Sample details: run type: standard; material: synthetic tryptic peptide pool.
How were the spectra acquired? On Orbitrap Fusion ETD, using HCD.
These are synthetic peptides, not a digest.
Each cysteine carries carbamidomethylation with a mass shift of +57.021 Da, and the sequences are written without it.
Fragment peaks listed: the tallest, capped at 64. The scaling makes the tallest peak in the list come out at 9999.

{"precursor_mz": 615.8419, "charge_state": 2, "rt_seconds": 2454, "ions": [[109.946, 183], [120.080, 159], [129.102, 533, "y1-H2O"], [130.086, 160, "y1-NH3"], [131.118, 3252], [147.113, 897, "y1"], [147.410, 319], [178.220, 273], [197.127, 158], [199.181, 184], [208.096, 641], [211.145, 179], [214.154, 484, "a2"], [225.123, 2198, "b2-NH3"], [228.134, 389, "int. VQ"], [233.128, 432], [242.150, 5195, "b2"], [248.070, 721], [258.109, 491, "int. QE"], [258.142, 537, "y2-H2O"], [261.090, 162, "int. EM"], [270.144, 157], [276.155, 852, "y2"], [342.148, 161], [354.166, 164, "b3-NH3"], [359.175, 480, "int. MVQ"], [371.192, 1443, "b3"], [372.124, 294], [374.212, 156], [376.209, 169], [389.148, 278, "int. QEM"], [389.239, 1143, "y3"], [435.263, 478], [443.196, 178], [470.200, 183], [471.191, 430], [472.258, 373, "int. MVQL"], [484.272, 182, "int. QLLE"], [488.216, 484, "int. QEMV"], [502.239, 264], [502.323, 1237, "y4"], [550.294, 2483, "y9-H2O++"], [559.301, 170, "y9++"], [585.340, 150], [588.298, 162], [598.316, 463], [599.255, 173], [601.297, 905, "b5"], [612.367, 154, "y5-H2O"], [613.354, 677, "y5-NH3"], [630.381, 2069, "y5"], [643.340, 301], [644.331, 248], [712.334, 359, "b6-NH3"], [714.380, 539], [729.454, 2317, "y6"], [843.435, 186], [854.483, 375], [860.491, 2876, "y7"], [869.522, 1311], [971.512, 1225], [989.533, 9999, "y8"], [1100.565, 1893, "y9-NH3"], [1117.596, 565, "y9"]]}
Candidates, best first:
#1 LQEMVQLLEK: 99%
Mods: none | Chemical formula: C54H95N13O17S | Theoretical neutral mass: 1229.6690 Da | Explained intensity: 75% | Backbone bonds with an ion: 9 of 9 | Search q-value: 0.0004